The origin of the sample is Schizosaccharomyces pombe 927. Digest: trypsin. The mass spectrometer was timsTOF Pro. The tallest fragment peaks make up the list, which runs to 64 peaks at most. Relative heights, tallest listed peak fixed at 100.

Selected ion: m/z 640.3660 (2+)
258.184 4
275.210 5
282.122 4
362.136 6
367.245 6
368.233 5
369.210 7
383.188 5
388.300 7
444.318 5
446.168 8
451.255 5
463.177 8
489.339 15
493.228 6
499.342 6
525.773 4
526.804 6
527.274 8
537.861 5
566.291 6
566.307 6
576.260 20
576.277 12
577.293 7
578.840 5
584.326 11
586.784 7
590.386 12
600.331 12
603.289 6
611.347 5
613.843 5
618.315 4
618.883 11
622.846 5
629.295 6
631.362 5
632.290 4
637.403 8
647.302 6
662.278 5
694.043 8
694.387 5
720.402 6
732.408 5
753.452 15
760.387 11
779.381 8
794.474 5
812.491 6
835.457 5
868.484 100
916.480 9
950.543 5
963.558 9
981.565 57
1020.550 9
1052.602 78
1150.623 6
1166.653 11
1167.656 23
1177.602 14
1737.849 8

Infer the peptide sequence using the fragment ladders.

The neutral mass of the precursor (m/z 640.3660, 2+) is 1278.717 Da.

Starting from water plus a proton (19.018), the y series reads from the C-terminus:
y2 275.210: +256.192 = tentatively K + K
y4 489.339: +214.129 = a mass that would fit L/I + T
y5 590.386: +101.047 = T
y6 753.452: +163.066 = Y
y7 868.484: +115.032 = D
y8 981.565: +113.081 = L/I
y9 1052.602: +71.037 = A
y10 1166.653: +114.051 = N
Delta (MH+ - last y): 113.07 = L/I

These singly charged ions give only part of the sequence: LNALDYT[214.129 Da][256.192 Da]. Any L could be I.

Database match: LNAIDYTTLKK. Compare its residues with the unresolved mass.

The gap of 214.129 is TL, calculated 214.132.
The gap of 256.192 is KK, calculated 256.190.
The whole peptide comes to 1278.718 Da, against 1278.717 measured.

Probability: 99%
Ions assigned:
| m/z | ion |
|---|---|
| 258.18 | y_2-NH3 |
| 275.21 | y_2 |
| 489.34 | y_4 |
| 493.23 | internal IDYT |
| 526.80 | y_9²⁺ |
| 527.27 | b_5 |
| 590.39 | y_5 |
| 631.36 | prec-H2O²⁺ |
| 753.45 | y_6 |
| 868.48 | y_7 |
| 963.56 | y_8-H2O |
| 981.57 | y_8 |
| 1052.60 | y_9 |
| 1166.65 | y_10 |